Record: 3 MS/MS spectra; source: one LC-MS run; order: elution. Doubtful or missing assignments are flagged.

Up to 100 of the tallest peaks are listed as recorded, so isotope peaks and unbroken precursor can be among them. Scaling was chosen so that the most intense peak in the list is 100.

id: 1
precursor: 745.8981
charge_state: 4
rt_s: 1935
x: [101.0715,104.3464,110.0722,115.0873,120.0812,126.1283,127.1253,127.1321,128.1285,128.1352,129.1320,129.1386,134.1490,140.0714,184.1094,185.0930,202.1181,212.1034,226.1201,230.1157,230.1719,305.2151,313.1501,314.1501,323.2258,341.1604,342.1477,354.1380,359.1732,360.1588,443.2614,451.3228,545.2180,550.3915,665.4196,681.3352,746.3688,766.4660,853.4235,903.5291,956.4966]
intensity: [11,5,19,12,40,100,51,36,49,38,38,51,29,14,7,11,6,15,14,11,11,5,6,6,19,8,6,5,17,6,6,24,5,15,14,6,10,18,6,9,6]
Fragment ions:
m/z 126.1283: tag reporter
m/z 129.1386: tag reporter
m/z 127.1253: tag reporter
m/z 128.1285: tag reporter
m/z 120.0812: immonium F
m/z 129.1320: tag reporter
m/z 128.1352: tag reporter
m/z 127.1321: tag reporter
m/z 134.1490: tag reporter
m/z 451.3228: y1
m/z 110.0722: immonium H
m/z 766.4660: y4
m/z 550.3915: y2
m/z 665.4196: y3
m/z 101.0715: immonium Q
m/z 903.5291: y5
m/z 313.1501: int(PQS)
m/z 443.2614: y5-18^2
m/z 305.2151: whole tag
Candidates: {"[+304.2071]-QTFAPQSGPQSSSDILEHTDVK[+304.2071]": "60%", "none of these": "40%"}
Neutral mass: 2979.563 Da

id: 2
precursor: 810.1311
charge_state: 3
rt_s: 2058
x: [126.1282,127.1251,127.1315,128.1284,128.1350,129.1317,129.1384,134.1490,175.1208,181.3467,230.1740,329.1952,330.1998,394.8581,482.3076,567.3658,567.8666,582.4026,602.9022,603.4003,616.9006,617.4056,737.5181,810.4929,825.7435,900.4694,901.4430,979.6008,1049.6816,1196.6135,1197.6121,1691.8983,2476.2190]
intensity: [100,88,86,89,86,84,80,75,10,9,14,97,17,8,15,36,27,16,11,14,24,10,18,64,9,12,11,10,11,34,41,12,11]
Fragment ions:
m/z 126.1282: tag reporter
m/z 329.1952: y3
m/z 128.1284: tag reporter
m/z 127.1251: tag reporter
m/z 127.1315: tag reporter
m/z 128.1350: tag reporter
m/z 129.1317: tag reporter
m/z 129.1384: tag reporter
m/z 134.1490: tag reporter
m/z 1197.6121: y14 13C
m/z 567.3658: b5^2
m/z 1196.6135: y14
m/z 567.8666: b5^2 13C
m/z 616.9006: b6^2
m/z 737.5181: b1
m/z 330.1998: y3 13C
m/z 482.3076: b3^2
m/z 1691.8983: y19
m/z 900.4694: y10
m/z 617.4056: b6^2 13C
m/z 175.1208: y1
Candidates: {"[+304.2071]-K[+304.2071]PELGVPGAATAGGGLDGPR": "90%"}
Calculated monoisotopic mass: 2427.3731 Da
Precursor mass error: -0.7 ppm
Intensity explained: 85%
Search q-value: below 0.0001
Neutral mass: 2427.371 Da

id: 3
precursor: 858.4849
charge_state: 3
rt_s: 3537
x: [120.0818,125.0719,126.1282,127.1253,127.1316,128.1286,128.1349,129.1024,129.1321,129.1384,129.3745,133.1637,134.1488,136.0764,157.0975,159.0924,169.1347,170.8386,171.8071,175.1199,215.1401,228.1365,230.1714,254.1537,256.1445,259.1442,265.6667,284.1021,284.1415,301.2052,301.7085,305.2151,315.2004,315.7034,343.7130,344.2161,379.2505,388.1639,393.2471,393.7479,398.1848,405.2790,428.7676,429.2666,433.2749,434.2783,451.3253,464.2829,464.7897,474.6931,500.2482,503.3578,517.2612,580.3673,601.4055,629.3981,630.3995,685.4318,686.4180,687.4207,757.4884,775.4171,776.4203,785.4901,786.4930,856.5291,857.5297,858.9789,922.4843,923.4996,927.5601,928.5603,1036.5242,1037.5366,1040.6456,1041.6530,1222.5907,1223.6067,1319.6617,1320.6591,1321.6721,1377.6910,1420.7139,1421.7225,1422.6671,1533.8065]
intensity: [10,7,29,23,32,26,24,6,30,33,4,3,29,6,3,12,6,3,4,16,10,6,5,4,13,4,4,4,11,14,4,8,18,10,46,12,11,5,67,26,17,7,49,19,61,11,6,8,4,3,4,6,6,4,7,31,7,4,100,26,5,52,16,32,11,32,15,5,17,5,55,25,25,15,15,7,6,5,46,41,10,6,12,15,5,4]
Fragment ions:
m/z 686.4180: b4
m/z 433.2749: b1
m/z 927.5601: b7
m/z 775.4171: y7
m/z 1319.6617: y11
m/z 1320.6591: y11 13C
m/z 129.1384: tag reporter
m/z 127.1316: tag reporter
m/z 785.4901: b5
m/z 856.5291: b6
m/z 629.3981: b3
m/z 129.1321: tag reporter
m/z 134.1488: tag reporter
m/z 126.1282: tag reporter
m/z 687.4207: b4 13C
m/z 128.1286: tag reporter
m/z 1036.5242: y9
m/z 928.5603: b7 13C
m/z 128.1349: tag reporter
m/z 127.1253: tag reporter
m/z 922.4843: y8
m/z 398.1848: int(PWN)
m/z 175.1199: y1
m/z 776.4203: y7 13C
m/z 1040.6456: b8
m/z 1421.7225: y12 13C
m/z 1037.5366: y9 13C
m/z 857.5297: b6 13C
m/z 256.1445: int(PW-28)
m/z 1420.7139: y12
m/z 159.0924: immonium W
m/z 284.1415: int(PW)
m/z 786.4930: b5 13C
m/z 434.2783: b1 13C
m/z 1321.6721: y11 13C2
m/z 215.1401: int(IT)
m/z 120.0818: immonium F
m/z 305.2151: whole tag
m/z 601.4055: a3
m/z 630.3995: b3 13C
m/z 1041.6530: b8 13C
m/z 405.2790: a1
m/z 228.1365: int(GVA)
m/z 129.1024: int(VG-28)
m/z 757.4884: a5
m/z 259.1442: y2-17
m/z 1533.8065: y13
m/z 157.0975: int(VG)
Candidates: {"[+304.2071]-QPVGVAAIITPWNFPSAMITR": "99%"}
Calculated monoisotopic mass: 2572.4160 Da
Precursor mass error: +6.5 ppm
Intensity explained: 72%
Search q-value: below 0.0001
Neutral mass: 2572.433 Da

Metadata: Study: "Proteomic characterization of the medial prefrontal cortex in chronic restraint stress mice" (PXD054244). Derived from Mus musculus. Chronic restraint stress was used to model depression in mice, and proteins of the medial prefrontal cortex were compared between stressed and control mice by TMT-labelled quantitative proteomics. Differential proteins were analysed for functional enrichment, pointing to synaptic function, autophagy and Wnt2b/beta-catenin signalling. Sample details: material: medial prefrontal cortex. Cleaved with trypsin. Source instrument: Orbitrap Fusion Lumos.